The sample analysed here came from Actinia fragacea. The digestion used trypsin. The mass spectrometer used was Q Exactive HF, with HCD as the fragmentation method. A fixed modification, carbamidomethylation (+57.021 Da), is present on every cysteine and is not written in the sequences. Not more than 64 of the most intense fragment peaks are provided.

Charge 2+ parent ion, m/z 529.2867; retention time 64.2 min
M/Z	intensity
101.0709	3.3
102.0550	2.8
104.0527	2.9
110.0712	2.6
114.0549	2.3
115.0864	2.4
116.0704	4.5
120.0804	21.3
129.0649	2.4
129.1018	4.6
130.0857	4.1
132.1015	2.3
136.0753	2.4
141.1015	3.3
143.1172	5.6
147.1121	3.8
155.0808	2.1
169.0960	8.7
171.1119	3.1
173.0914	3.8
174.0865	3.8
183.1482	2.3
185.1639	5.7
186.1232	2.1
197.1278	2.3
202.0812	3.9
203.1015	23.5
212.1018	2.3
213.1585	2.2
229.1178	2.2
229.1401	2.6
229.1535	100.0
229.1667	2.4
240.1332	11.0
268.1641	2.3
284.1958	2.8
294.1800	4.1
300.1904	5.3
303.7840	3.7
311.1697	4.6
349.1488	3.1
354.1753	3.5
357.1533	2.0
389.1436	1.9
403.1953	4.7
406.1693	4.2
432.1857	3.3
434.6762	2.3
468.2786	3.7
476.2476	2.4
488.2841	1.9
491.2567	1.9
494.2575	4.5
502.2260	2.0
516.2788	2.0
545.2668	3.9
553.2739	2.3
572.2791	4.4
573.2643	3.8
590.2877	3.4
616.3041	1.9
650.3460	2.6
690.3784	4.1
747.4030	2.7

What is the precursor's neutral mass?
(m/z − 1.00728) × 2 = 1056.559 Da.

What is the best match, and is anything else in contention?
NSFGLAPAAPL, 0.99

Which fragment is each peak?
  120.0804 imm F
  132.1015 y1
  141.1015 int AP-28
  143.1172 int GL-28
  169.0960 int AP
  171.1119 int GL
  174.0865 a2
  202.0812 b2
  229.1535 y2
  240.1332 int APA
  300.1904 y3
  311.1697 int APAA
  349.1488 b3
  389.1436 b4-17
  406.1693 b4
  468.2786 y5
  502.2260 b5-17
  572.2791 b6-18
  573.2643 b6-17
  590.2877 b6

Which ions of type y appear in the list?
y1, y2, y3 and y5.